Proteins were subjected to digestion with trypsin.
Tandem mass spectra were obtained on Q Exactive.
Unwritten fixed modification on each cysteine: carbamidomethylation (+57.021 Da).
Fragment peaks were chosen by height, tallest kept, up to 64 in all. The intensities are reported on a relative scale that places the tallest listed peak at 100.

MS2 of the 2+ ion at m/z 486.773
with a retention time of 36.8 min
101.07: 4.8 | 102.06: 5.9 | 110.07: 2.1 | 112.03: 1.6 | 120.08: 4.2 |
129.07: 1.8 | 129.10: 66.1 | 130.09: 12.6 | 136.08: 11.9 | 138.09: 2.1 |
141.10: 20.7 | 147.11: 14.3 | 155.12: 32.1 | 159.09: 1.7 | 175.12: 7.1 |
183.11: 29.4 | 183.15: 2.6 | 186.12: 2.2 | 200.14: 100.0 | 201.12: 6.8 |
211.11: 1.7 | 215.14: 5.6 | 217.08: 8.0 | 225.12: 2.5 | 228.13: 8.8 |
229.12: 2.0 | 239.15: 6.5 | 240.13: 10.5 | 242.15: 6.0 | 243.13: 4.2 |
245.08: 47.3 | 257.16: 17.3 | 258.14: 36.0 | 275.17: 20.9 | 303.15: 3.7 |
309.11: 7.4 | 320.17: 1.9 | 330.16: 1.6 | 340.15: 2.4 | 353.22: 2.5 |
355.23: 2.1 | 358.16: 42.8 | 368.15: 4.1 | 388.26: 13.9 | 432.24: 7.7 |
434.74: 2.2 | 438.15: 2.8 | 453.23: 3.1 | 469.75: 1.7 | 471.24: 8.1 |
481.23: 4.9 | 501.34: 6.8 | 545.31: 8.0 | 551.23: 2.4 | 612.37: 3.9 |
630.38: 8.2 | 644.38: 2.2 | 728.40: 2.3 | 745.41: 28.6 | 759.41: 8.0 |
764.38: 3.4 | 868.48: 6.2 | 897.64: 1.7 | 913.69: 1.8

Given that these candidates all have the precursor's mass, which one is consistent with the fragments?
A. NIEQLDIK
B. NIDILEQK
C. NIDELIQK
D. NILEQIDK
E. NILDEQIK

Final answer: C, NIDELIQK.

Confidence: very high, 99%
Marked peaks: immonium Q 101.07; immonium E 102.06; y1-H2O+ 129.10; y1-NH3+ 130.09; y1+ 147.11; a2+ 200.14; b2-NH3+ 211.11; b2+ 228.13; y2-H2O+ 257.16; y2-NH3+ 258.14; y2+ 275.17; int(IDE-H2O) 340.15; int(LIQ) 355.23; int(IDE) 358.16; y3+ 388.26; int(IDEL) 471.24; y4+ 501.34; y5-H2O+ 612.37; y5+ 630.38; y6+ 745.41